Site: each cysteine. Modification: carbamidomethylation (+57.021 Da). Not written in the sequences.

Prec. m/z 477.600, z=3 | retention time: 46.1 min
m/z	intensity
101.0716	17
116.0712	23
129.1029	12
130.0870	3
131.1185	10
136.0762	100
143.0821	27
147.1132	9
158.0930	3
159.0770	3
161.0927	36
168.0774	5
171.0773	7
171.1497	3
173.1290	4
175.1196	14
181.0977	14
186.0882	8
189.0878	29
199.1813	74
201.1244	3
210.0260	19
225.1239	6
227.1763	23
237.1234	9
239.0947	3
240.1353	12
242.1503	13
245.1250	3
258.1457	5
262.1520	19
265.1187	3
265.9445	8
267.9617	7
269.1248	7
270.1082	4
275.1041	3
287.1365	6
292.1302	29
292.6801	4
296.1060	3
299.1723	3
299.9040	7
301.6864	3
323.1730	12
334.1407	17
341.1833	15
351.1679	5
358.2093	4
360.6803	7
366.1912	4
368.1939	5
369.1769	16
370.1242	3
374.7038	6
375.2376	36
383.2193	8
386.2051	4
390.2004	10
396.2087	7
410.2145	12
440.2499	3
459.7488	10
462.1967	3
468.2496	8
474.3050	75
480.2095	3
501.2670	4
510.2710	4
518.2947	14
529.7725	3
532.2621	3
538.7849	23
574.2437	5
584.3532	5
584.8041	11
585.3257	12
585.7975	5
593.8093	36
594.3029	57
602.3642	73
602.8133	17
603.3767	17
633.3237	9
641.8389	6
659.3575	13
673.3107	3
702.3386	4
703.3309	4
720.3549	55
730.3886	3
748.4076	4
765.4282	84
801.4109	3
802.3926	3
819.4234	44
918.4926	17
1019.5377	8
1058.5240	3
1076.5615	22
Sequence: ILQGTVVSDKNEK
P(correct): 99%
Monoisotopic mass: 1429.7777 Da; Explained intensity: 37%; Measured neutral mass: 1429.778 Da; Order not shown by the fragments: N11-E12
Assignments:
199.1813 → a2
594.3029 → y11-NH3++
720.3549 → y6
819.4234 → y7
593.8093 → y11-H2O++
227.1763 → b2
538.7849 → y10++
1076.5615 → y10
101.0716 → immonium Q
918.4926 → y8
602.8133 → y11++
518.2947 → y4
659.3575 → y12++
129.1029 → y1-H2O
410.2145 → y7++
390.2004 → y3
459.7488 → y8++
147.1132 → y1
633.3237 → y5
1019.5377 → y9
269.1248 → internal QGT-H2O
360.6803 → y6++
287.1365 → internal QGT
258.1457 → y2-H2O
510.2710 → y9++
501.2670 → y4-NH3
702.3386 → y6-H2O
703.3309 → y6-NH3
386.2051 → internal QGTV
801.4109 → y7-H2O
130.0870 → y1-NH3
802.3926 → y7-NH3
299.1723 → internal LQG

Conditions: The enzyme used for digestion was trypsin. MS/MS acquired on Q Exactive.